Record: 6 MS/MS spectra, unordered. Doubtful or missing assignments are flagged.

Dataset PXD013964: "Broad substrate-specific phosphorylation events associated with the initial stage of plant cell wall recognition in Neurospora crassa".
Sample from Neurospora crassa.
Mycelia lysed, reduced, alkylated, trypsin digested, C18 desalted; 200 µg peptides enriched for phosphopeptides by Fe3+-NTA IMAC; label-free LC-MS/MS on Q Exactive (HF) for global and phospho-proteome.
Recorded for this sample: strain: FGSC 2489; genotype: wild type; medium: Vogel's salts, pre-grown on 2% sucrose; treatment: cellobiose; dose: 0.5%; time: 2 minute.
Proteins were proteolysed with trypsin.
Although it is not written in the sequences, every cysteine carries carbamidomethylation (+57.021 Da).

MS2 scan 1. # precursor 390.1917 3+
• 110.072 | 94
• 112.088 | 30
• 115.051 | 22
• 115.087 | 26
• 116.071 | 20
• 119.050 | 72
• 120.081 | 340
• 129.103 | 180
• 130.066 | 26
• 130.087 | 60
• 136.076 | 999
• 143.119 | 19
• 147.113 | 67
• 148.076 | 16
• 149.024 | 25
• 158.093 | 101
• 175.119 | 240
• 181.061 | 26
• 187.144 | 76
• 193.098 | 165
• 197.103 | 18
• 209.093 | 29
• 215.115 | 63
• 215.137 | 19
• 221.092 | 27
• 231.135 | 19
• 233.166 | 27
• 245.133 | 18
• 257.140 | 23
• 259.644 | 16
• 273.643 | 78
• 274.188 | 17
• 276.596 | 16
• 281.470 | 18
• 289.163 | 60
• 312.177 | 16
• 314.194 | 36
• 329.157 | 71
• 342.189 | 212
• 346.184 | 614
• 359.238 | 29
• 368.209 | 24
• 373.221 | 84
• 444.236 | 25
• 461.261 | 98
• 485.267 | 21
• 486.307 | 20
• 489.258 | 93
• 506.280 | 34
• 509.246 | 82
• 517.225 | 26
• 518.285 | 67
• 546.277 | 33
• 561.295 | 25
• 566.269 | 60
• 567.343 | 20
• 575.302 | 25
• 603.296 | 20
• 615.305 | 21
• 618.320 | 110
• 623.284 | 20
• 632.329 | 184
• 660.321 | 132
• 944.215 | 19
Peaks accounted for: 175.119 (y1 +R), 289.163 (y3 +GG), 346.184 (y4 +G), 509.246 (y5 +Y), 566.269 (y6 +G), 623.284 (y7 +G), 342.189 (b4), 489.258 (b5 +F), 245.133 (b5^2), 546.277 (b6 +G), 273.643 (b6^2), 603.296 (b7 +G), 660.321 (b8 +G), 158.093 (y1-NH3), 215.115 (y2-NH3), 329.157 (y4-NH3), 314.194 (a4), 461.261 (a5), 518.285 (a6), 575.302 (a7), 632.329 (a8), 115.051 (int. GG), 193.098 (int. GY-CO), 221.092 (int. GY), 112.088 (immonium R-NH3), 120.081 (immonium F), 136.076 (immonium Y)
Candidate peptides:
- R(me)GGGFGGGYGGGR	75%
- another sequence or form	25%

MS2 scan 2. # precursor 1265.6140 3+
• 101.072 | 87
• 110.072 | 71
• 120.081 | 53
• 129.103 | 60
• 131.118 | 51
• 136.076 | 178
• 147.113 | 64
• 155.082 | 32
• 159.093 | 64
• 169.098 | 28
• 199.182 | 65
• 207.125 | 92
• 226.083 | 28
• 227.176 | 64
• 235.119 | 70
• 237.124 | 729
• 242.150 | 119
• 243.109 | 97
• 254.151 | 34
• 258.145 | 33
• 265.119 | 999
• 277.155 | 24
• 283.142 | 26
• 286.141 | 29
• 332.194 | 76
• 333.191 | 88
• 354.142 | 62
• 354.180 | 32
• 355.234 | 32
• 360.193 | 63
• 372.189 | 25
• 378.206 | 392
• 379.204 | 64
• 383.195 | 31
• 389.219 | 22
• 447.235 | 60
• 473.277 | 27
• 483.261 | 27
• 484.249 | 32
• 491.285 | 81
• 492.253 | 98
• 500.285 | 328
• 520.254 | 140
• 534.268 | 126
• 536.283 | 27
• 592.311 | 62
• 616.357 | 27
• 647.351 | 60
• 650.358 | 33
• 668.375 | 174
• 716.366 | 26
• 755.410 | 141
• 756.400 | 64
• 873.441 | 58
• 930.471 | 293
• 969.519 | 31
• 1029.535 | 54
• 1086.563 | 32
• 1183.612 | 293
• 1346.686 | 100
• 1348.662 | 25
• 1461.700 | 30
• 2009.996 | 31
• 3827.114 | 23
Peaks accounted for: 147.113 (y1 +K), 333.191 (y2 +W), 447.235 (y3 +N), 534.268 (y4 +S), 647.351 (y5 +L), 873.441 (y7 +PE), 930.471 (y8 +G), 1029.535 (y9 +V), 1086.563 (y10 +G), 1183.612 (y11 +P), 592.311 (y11^2), 1346.686 (y12 +Y), 1461.700 (y13 +D), 265.119 (b2 +TY), 378.206 (b3 +I), 491.285 (b4 +L), 129.103 (y1-H2O), 1348.662 (y25-NH3^2), 360.193 (b3-H2O), 473.277 (b4-H2O), 716.366 (b6-NH3), 237.124 (a2), 155.082 (int. PG), 199.182 (int. IL-CO), 227.176 (int. IL), 242.150 (int. LQ), 243.109 (int. QN), 254.151 (int. PGV), 277.155 (int. YI), 286.141 (int. GLD), 354.142 (int. DTH), 355.234 (int. ILQ), 383.195 (int. VGPE), 484.249 (int. LQNQ), 101.072 (immonium Q), 110.072 (immonium H), 136.076 (immonium Y), 159.093 (immonium W)
Candidate peptides:
- TYILQNQYGQIEDTHSISAGLDYPGVGPELSNWK via the M+1 peak	55%
- TYILQN(deam)QYGQIEDTHSISAGLDYPGVGPELSNWK	20%
- TYILQNQ(deam)YGQIEDTHSISAGLDYPGVGPELSNWK	5%
- another sequence or form	20%
The extra dalton could be deamidation or an isotope peak.

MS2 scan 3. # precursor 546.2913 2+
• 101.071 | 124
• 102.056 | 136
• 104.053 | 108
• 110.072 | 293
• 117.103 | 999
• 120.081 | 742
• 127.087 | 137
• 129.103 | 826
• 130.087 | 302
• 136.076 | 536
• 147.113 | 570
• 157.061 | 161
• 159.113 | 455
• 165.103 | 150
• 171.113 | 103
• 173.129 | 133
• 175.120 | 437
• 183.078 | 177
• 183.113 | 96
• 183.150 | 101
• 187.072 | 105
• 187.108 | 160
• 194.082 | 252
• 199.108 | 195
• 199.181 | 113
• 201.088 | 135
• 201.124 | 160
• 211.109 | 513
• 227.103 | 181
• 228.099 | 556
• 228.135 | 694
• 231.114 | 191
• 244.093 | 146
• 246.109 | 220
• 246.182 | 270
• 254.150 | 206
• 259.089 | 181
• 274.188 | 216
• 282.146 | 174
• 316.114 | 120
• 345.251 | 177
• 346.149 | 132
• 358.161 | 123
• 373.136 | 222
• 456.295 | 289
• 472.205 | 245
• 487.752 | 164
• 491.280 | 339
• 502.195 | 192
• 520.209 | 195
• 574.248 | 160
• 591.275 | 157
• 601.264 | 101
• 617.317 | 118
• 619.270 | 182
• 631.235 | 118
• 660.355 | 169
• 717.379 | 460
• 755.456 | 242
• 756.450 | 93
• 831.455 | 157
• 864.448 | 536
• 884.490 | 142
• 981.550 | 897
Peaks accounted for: none
Candidate peptides: unidentified

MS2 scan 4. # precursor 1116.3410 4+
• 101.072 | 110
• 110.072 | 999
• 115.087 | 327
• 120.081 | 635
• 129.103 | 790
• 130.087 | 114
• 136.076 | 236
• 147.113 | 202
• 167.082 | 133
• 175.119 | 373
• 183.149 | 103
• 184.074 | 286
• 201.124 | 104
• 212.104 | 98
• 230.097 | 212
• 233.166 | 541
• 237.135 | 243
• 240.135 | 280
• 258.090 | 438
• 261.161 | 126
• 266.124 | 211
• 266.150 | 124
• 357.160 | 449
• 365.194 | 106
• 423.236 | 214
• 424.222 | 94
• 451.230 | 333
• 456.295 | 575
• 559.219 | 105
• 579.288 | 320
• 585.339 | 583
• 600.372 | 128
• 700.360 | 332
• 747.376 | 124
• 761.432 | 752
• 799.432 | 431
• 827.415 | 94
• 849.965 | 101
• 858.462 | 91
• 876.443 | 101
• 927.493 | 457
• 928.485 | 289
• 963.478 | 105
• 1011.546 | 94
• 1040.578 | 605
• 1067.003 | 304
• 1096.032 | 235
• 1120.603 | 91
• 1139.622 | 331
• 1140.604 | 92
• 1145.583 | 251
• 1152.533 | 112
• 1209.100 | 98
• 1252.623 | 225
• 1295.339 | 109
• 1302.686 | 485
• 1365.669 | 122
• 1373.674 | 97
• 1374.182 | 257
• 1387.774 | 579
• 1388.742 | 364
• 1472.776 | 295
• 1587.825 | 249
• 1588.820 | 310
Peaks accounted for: 175.119 (y1 +R), 456.295 (y4 +PAL), 585.339 (y5 +E), 700.360 (y6 +D), 799.432 (y7 +V), 927.493 (y8 +Q), 1040.578 (y9 +I), 1139.622 (y10 +V), 1302.686 (y11 +Y), 1587.825 (y14 +N(deam)GI), 858.462 (y15^2 +K), 451.230 (b4), 579.288 (b5 +Q), 747.376 (b13^2), 1096.032 (b19^2), 1145.583 (b20^2 +V), 1252.623 (b22^2 +VD), 1373.674 (b24^2 +LE), 849.965 (y15-NH3^2), 1588.820 (b14-H2O), 423.236 (a4), 237.135 (int. VH), 266.124 (int. HQ), 365.194 (int. VHQ), 101.072 (immonium Q), 110.072 (immonium H), 136.076 (immonium Y), 1374.182 (b24^2 M+1)
Candidate peptides:
- VDVHQSVQCQQLALALRDEVVDLEKN(deam)GIYVIQVDEPALR via the M+1 peak	65%
- VDVHQSVQCQQLALALRDEVVDLEKNGIYVIQVDEPALR via the M+2 peak	25%
The extra dalton could be deamidation or an isotope peak.
Protein: 5-methyltetrahydropteroyltriglutamate--homocysteine S-methyltransferase (met-8, Q1K5P6)
Protein's organism: Neurospora crassa

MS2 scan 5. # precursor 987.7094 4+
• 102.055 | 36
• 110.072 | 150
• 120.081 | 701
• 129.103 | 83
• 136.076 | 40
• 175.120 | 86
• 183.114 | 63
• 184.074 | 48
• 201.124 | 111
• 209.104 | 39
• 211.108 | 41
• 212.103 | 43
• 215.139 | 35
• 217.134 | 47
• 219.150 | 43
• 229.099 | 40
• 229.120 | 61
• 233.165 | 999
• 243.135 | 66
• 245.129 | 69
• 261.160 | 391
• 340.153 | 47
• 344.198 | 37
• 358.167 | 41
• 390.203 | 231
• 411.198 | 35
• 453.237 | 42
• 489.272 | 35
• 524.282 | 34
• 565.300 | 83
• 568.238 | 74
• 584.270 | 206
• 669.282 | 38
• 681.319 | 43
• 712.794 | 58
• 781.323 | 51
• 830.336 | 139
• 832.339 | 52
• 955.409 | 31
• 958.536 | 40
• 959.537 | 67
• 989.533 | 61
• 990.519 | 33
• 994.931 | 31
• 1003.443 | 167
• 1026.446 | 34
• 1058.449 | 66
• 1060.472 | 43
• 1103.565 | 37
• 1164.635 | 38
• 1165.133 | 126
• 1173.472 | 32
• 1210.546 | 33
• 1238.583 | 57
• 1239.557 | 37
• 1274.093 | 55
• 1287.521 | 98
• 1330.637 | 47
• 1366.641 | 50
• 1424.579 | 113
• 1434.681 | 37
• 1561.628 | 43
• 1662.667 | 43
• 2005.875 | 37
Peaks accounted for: 175.120 (y1 +R), 584.270 (y4 +MFM), 830.336 (y6 +MD), 1058.449 (y8 +LD), 1173.472 (y9 +D), 1287.521 (y10 +N), 1424.579 (y11 +H), 712.794 (y11^2), 1561.628 (y12 +H), 781.323 (y12^2), 2005.875 (y16), 1003.443 (y16^2), 1274.093 (y23^2), 1330.637 (y24^2 +I), 1434.681 (y26^2 +HA), 261.160 (b2 +FI), 390.203 (b3 +E), 489.272 (b4 +V), 994.931 (y16-NH3^2), 233.165 (a2), 183.114 (int. VT-H2O), 201.124 (int. VT), 209.104 (int. HA), 211.108 (int. EV-H2O), 215.139 (int. IE-CO), 217.134 (int. PF-CO), 229.099 (int. PM), 229.120 (int. EV), 243.135 (int. IE), 245.129 (int. PF), 344.198 (int. PFV), 568.238 (int. PMMHA), 681.319 (int. PMMHAI), 102.055 (immonium E), 110.072 (immonium H), 120.081 (immonium F)
Candidate peptides:
- FIEVETPMMHAIAGGATALPFVTHHNDLDMDMFMR via the M+2 peak	99%
Modified residues: none
Intensity explained: 77%
Bonds covered: 15 of 34
Protein: lysine--tRNA ligase (NCU04020, Q1K609)
Protein's organism: Neurospora crassa
Order not shown by the fragments: F1-I2, E5-M9, H10-A11, A13-L19, P20-T23, L28-D29, M30-D31, M32-M34

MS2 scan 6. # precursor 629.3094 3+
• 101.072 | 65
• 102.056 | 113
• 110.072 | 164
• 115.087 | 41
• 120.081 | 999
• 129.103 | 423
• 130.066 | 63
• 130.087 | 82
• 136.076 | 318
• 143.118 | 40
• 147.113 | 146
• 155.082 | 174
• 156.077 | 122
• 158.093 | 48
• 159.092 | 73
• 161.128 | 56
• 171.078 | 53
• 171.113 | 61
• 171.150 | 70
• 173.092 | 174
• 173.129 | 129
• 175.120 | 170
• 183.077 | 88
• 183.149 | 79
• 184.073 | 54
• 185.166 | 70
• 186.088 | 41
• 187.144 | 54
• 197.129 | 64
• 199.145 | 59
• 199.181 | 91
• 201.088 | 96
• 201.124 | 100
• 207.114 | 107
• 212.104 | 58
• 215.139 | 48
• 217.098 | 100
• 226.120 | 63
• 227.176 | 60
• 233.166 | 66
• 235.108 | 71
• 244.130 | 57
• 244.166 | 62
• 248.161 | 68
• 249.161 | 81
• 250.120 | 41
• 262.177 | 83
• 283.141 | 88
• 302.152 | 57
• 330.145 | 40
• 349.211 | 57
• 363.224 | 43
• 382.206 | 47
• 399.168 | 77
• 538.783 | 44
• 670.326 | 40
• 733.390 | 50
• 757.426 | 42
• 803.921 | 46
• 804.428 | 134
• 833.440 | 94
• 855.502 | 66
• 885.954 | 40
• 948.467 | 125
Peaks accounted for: none
Candidate peptides: not identified